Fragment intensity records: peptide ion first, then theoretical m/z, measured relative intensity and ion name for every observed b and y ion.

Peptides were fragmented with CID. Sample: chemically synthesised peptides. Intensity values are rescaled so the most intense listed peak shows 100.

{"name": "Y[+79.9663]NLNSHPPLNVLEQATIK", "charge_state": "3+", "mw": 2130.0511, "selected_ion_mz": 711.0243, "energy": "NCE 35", "ions": [[216.644,6,"y4 2+"],[260.197,4,"y2"],[280.674,1,"y5 2+"],[345.195,2,"y6 2+"],[358.080,13,"b2"],[361.245,6,"y3"],[401.737,6,"y7 2+"],[405.153,2,"b6 2+"],[432.282,8,"y4"],[451.271,6,"y8 2+"],[453.679,3,"b7 2+"],[471.164,15,"b3"],[502.205,5,"b8 2+"],[508.293,7,"y9 2+"],[558.747,6,"b9 2+"],[560.340,16,"y5"],[564.835,4,"y10 2+"],[585.207,8,"b4"],[613.361,9,"y11 2+"],[615.769,19,"b10 2+"],[661.888,35,"y12 2+"],[665.303,100,"b11 2+"],[672.239,16,"b5"],[689.383,80,"y6"],[721.845,10,"b12 2+"],[730.417,18,"y13 2+"],[773.933,11,"y14 2+"],[786.366,12,"b13 2+"],[802.467,61,"y7"],[809.298,12,"b6"],[830.954,29,"y15 2+"],[850.396,13,"b14 2+"],[885.914,12,"b15 2+"],[887.497,36,"y16 2+"],[901.535,15,"y8"],[906.351,3,"b7"],[936.438,13,"b16 2+"],[944.518,7,"y17 2+"],[992.980,10,"b17 2+"],[1015.578,10,"y9"],[1116.487,5,"b9"],[1230.530,2,"b10"],[1322.768,2,"y12"],[1329.599,3,"b11"]]}

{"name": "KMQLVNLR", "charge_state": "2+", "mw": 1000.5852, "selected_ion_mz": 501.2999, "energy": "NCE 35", "ions": [[175.119,4,"y1"],[260.143,11,"b2"],[288.203,3,"y2"],[371.732,8,"y6 2+"],[388.201,4,"b3"],[402.246,15,"y3"],[437.252,6,"y7 2+"],[600.354,6,"b5"],[614.398,41,"y5"],[714.397,2,"b6"],[742.457,92,"y6"],[827.481,3,"b7"],[873.497,100,"y7"]]}

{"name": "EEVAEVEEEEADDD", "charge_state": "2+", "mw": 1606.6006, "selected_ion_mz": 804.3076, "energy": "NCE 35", "ions": [[249.072,3,"y2"],[358.161,4,"b3"],[364.099,4,"y3"],[429.198,4,"b4"],[435.136,6,"y4"],[558.241,37,"b5"],[564.178,11,"y5"],[657.309,41,"b6"],[693.221,16,"y6"],[786.352,100,"b7"],[822.264,19,"y7"],[915.394,20,"b8"],[951.306,44,"y8"],[1044.437,18,"b9"],[1050.375,32,"y9"],[1173.479,15,"b10"],[1179.417,6,"y10"],[1244.516,12,"b11"],[1250.454,7,"y11"],[1359.543,10,"b12"],[1474.570,2,"b13"]]}